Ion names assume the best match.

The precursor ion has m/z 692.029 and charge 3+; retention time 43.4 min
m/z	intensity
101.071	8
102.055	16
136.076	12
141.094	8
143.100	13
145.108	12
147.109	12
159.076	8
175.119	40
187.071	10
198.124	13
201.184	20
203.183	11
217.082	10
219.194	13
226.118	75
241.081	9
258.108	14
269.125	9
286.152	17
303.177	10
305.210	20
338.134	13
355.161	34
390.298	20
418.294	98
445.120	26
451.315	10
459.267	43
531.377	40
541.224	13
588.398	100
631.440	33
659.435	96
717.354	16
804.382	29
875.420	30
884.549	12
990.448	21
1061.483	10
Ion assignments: 175.119 = y1+ +R, 303.177 = y2+ +Q, 459.267 = y4+ +GV, 717.354 = y6+ +EE, 804.382 = y7+ +S, 875.420 = y8+ +A, 990.448 = y9+ +D, 1061.483 = y10+ +A, 418.294 = b1+ +[+304.2054]-L, 531.377 = b2+ +L, 588.398 = b3+ +G, 659.435 = b4+ +A, 884.549 = b6+ +PQ, 286.152 = y2-NH3+, 390.298 = a1+, 631.440 = a4+, 159.076 = internal AS, 187.071 = internal AD, 198.124 = internal PQ-CO, 217.082 = internal SE, 226.118 = internal PQ, 258.108 = internal QE, 355.161 = internal PQE, 541.224 = internal PQEAD, 101.071 = imm Q, 102.055 = imm E, 305.210 = cleaved tag
Sequence: [+304.2054]-LLGAPQEADASEEGVQR [0.99]
PTMs: an iTRAQ 8-plex tag on the N-terminus
Molecular formula: C80[13C]7H144N25[15N]O32
Explained intensity: 83%
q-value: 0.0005
Protein match: Cystatin-C (Cst3, P14841)
Position in protein: 29-45
Observed mass: 2073.065 Da
Stretches of unproven order: P5-Q6, G14-V15

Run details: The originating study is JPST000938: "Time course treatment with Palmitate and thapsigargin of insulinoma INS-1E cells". The sample was obtained from Rattus rattus. Experimental condition: material: INS-1E insulinoma cells; strain: INS-1E. The digesting enzyme was trypsin. The spectra come from LTQ Orbitrap Velos, and fragmentation was by HCD.